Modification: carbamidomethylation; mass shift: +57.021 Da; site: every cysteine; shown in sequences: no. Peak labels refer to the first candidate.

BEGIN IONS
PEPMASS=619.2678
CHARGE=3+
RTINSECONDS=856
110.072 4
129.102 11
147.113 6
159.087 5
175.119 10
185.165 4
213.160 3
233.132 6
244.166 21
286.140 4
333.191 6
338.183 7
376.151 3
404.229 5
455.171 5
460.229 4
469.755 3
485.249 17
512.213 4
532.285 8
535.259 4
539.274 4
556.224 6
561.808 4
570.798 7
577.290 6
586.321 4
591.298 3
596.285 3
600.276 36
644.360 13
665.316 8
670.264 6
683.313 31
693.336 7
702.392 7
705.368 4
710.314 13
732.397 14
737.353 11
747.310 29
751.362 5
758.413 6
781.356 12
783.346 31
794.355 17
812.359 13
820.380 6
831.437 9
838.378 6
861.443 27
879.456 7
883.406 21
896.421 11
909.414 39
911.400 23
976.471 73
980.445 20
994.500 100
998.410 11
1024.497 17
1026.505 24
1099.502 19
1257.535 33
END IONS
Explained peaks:
175.119  y1 +R
338.183  y2 +Y
485.249  y3 +F
600.276  y4 +D
747.310  y5 +M(ox)
535.259  b6
693.336  b8 +SA
909.414  b10 +TD
980.445  b11 +A
683.313  y5-CH4SO
812.359  y6-CH4SO
1257.535  y11-CH4SO
110.072  Imm-H
Sequences that fit:
1. AGAPTHSATDAEM(ox)DFYR [99%]
Elemental formula: C78H114N22O29S
Calculated monoisotopic mass: 1854.7843 Da
Explained intensity: 28%
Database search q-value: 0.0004
Source protein: UTP-monosaccharide-1-phosphate uridylyltransferase (PPAR00522_LOCUS19656, A0A7S0VJK7)
Observed mass: 1854.782 Da

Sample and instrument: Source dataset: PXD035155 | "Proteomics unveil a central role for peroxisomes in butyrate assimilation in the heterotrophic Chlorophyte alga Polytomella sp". The sample is from Polytomella sp. SAG 198.80. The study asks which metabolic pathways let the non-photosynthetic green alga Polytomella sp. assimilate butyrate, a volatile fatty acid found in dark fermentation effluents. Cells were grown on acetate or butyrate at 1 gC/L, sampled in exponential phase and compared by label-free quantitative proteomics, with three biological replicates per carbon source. Conditions of this sample: strain: SAG 198.80; material: cells; medium: HBP medium with butyrate (1 gC/L); time: exponential growth phase. Proteolytic enzyme: trypsin. The spectra were recorded on Q Exactive HF.